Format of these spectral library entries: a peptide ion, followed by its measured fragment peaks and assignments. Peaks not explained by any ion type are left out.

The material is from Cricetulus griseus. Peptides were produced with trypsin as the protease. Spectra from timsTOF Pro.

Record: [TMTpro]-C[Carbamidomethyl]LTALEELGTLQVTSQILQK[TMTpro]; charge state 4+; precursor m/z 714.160
750.412, 10000 b4
692.460, 5313 y3
579.377, 4778 y2
863.495, 3557 b5
451.319, 3474 y1
661.367, 2314 b3-H2O
992.546, 2094 b6
578.329, 1859 b2
805.548, 1819 y4
1121.582, 1730 b7
679.380, 1623 b3
562.349, 1411 y2-NH3
465.243, 1259 b1
550.332, 980 a2
1234.666, 678 b8
732.406, 474 b4-H2O
272.161, 465 int(LGT)
P(correct): 99%